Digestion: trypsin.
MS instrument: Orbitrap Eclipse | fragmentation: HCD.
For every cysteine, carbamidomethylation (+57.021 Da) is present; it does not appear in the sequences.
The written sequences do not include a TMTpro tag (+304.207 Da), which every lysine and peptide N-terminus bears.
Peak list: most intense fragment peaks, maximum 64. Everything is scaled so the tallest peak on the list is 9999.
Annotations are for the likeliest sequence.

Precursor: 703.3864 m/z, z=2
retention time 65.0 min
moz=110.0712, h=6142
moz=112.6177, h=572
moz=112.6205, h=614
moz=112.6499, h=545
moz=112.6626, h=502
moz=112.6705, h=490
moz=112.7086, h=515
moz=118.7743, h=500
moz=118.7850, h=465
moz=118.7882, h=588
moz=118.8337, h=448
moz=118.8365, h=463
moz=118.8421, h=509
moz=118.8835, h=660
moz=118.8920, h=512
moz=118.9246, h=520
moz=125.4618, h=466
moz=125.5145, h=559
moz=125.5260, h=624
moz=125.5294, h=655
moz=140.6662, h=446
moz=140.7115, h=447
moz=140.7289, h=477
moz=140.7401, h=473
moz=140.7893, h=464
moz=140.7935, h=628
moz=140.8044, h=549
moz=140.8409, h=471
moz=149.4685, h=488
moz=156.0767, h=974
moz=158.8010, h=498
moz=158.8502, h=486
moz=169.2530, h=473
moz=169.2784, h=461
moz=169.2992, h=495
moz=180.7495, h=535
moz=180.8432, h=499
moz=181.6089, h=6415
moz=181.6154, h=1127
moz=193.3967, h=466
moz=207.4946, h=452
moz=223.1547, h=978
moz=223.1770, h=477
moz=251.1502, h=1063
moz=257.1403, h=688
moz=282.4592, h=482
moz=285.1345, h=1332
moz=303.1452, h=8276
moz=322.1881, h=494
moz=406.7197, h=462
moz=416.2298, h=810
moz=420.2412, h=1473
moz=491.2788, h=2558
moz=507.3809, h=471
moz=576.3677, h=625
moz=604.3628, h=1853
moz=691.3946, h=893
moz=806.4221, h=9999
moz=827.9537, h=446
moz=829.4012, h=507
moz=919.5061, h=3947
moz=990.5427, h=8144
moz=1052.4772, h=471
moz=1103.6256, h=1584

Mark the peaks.
303.1452 y(2) | 416.2298 y(3) | 420.2412 b(1) | 491.2788 b(2) | 604.3628 b(3) | 691.3946 b(4) | 806.4221 b(5) | 919.5061 b(6) | 990.5427 b(7) | 1103.6256 b(8) | 285.1345 y(2)-H2O | 576.3677 a(3) | 223.1547 internal LH-CO | 251.1502 internal LH | 322.1881 internal ALH | 110.0712 H immonium

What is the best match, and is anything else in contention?
- DALSDLALHF [0.99]

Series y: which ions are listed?
y2 and y3.

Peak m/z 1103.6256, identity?
Peak m/z 1103.6256 -> b(8): the first 8 residues (DALSDLAL), charge 1+.